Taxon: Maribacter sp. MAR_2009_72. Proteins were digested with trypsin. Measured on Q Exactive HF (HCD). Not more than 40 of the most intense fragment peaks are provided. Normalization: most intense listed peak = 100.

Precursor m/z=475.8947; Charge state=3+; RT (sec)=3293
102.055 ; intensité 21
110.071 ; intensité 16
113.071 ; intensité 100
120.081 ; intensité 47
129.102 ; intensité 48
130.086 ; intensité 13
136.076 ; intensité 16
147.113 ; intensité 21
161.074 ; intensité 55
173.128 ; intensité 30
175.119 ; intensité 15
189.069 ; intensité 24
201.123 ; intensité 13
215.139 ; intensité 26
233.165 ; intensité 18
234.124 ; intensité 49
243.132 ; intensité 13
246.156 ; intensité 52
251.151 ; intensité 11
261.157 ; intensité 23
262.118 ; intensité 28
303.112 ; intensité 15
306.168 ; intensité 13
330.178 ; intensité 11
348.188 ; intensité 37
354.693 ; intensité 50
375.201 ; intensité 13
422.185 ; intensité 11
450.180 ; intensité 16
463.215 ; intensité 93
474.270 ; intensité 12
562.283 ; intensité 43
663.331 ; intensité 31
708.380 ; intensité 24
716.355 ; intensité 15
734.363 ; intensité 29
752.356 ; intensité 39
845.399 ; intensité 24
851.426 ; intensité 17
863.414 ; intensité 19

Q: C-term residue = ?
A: Residue: lysine (K).

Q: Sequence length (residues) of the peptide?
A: Residue count: 13.

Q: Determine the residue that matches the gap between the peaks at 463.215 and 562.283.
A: The interval measures 99.068 and matches valine (V), residue mass 99.068.

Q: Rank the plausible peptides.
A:
1) GMNFIEATVDSNK: secure, 99%

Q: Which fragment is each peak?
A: 147.113: y1 +K, 261.157: y2 +N, 348.188: y3 +S, 463.215: y4 +D, 562.283: y5 +V, 663.331: y6 +T, 734.363: y7 +A, 863.414: y8 +E, 189.069: b2 +GM, 303.112: b3 +N, 450.180: b4 +F, 129.102: y1-H2O, 130.086: y1-NH3, 330.178: y3-H2O, 716.355: y7-H2O, 845.399: y8-H2O, 161.074: a2, 422.185: a4, 173.128: internal TV-CO, 201.123: internal TV, 215.139: internal IE-CO, 234.124: internal NF-CO, 243.132: internal IE, 262.118: internal NF, 375.201: internal NFI, 102.055: imm E, 120.081: imm F

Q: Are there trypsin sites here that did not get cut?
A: The peptide contains none.

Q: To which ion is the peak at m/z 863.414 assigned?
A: m/z 863.414 is labelled y8, which refers to the last 8 residues (EATVDSNK), charge 1+.

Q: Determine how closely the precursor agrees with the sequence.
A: Theoretical m/z = 475.8941, thus error = +1.2 ppm.

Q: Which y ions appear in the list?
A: y1, y2, y3, y4, y5, y6, y7 and y8.